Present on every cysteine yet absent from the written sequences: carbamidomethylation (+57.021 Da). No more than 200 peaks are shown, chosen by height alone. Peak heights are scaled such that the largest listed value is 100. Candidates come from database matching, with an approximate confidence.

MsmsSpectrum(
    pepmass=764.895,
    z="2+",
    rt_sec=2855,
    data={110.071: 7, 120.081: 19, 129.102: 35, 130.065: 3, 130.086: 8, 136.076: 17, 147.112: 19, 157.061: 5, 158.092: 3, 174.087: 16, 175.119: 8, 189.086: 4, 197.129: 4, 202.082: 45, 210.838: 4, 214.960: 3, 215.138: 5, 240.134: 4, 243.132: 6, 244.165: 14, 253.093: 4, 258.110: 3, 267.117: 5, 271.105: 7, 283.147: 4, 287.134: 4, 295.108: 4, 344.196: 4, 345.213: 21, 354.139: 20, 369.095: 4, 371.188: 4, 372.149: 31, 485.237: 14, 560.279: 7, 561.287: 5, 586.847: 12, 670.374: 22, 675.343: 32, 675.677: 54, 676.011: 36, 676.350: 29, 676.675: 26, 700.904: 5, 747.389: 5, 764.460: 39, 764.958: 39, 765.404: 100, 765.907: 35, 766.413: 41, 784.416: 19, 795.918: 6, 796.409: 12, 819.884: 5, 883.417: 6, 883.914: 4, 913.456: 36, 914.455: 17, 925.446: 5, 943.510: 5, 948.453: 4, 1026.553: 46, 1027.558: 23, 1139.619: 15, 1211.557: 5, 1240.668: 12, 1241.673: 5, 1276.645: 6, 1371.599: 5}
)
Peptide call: NSSTIIQ(+0.98)NPVETPK (98%)
PTMs: deamidation on Q7 | Formula: C65H109N17O25 | Calculated mass: 1527.7781 Da | Explained intensity: 39% | Bonds covered: 10 of 13 | Source protein: Coilin (COIL, P38432) | Position in protein: 445-458 | Neutral mass: 1527.775 Da
What each peak is: y1-H2O 129.102 | y1-NH3 130.086 | y1 147.112 | a2 174.087 | int ST 189.086 | int PV 197.129 | b2 202.082 | int TI 215.138 | int IQ(+0.98) 243.132 | y2 244.165 | b3-H2O 271.105 | y3 345.213 | b4-H2O 372.149 | b5-H2O 485.237 | y6 670.374 | y7 784.416 | y8 913.456 | y8 M+1 914.455 | y9 1026.553 | y9 M+1 1027.558 | y10 1139.619 | y11 1240.668 | y11 M+1 1241.673

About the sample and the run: Organism: Homo sapiens. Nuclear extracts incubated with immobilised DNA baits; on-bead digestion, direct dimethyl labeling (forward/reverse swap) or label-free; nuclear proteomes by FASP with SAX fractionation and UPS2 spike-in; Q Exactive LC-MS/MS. Sample details: method: label-free. Digest: trypsin. Spectra were acquired by HCD fragmentation.